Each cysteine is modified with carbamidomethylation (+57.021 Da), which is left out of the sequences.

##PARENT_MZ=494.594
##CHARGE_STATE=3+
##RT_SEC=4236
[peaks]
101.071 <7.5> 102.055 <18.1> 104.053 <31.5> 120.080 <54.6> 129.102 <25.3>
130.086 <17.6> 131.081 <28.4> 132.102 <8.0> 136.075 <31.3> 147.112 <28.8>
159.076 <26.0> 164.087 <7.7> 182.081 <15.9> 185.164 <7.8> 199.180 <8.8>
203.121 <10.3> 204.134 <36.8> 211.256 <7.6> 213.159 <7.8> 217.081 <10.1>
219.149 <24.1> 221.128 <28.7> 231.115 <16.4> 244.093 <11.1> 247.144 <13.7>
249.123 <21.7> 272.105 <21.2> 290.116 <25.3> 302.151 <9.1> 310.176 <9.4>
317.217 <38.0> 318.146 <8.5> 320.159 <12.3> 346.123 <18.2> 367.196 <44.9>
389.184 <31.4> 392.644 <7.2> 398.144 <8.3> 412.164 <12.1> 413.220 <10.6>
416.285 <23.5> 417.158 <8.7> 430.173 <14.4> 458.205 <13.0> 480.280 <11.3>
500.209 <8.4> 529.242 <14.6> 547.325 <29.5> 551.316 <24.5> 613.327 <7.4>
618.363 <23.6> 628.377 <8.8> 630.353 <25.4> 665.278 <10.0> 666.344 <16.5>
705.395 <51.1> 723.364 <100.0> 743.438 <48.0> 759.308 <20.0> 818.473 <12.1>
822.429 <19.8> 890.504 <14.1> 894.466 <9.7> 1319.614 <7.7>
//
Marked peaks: 147.112 y(1) +K, 310.176 y(2) +Y, 367.196 y(3) +G, 480.280 y(4) +L, 551.316 y(5) +A, 666.344 y(6) +D, 723.364 y(7) +G, 822.429 y(8) +V, 159.076 b(2) +AS, 290.116 b(3) +M, 389.184 b(4) +V, 129.102 y(1)-H2O, 130.086 y(1)-NH3, 272.105 b(3)-H2O, 131.081 a(2), 244.093 int(GDA), 318.146 int(SMV), 104.053 immonium M, 136.075 immonium Y
Best match: ASMVLSAVGDALGYK
Match probability: 0.99
PTMs: none
Molecular formula: C65H108N16O21S
Theoretical neutral mass: 1480.7596 Da
Matched intensity: 40%
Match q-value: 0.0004
Protein match: ADP-ribosylhydrolase ARH1 (LOC116298878, A0A6P8I7S4)
Precursor neutral mass: 1480.760 Da

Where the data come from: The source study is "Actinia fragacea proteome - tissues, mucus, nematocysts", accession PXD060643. In terms of species, the sample is from Actinia fragacea. Sample details: material: nematocysts; extract: SDT buffer protein extract, trypsin digest. Digest: trypsin. Run on Q Exactive HF.